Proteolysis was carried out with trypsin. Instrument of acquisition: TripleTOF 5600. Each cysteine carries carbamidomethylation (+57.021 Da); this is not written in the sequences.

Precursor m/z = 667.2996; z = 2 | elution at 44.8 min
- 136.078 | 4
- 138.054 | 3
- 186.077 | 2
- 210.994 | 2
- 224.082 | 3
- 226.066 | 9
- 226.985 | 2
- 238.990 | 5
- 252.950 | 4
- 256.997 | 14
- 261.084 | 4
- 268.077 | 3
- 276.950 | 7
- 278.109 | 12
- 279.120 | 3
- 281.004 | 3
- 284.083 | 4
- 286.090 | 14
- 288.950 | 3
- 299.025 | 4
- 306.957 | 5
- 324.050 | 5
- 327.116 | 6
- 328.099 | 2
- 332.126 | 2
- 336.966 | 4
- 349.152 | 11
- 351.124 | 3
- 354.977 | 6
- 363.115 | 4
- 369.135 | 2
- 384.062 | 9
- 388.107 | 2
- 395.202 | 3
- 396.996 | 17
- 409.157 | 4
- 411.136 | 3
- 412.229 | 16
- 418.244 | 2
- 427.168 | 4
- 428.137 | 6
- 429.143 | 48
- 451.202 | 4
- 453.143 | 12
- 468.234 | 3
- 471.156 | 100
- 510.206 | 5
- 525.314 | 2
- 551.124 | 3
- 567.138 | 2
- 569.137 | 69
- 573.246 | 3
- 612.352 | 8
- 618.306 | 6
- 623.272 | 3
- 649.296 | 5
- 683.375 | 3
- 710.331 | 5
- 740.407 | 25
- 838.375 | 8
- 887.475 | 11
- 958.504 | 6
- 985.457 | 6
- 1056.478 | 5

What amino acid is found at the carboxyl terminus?
Arginine, symbol R.

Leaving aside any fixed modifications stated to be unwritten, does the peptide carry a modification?
Yes, it has phosphorylation on S10.

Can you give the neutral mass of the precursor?
Evaluating 2 × (m/z − 1.00728) gives 1332.585 Da.

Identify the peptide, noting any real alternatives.
1) YNAFGASLPS[+79.9663]AR	almost certain

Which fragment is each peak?
136.08 [imm. Y]; 261.08 [b2-NH3]; 278.11 [b2]; 332.13 [b3-NH3]; 349.15 [b3]; 412.23 [y4-H3PO4]; 510.21 [y4]; 525.31 [y5-H3PO4]; 612.35 [y6-H3PO4]; 618.31 [p-H3PO4^2+]; 683.38 [y7-H3PO4]; 710.33 [y6]; 740.41 [y8-H3PO4]; 838.38 [y8]; 887.48 [y9-H3PO4]; 958.50 [y10-H3PO4]; 985.46 [y9]; 1056.48 [y10]

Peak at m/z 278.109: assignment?
You are looking at b2 at m/z 278.109, which corresponds to the first 2 residues (YN), charge 1+.

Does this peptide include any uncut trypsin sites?
No missed sites.

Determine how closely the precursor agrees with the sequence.
Since the calculated m/z is 667.3005, the error works out to -1.3 ppm.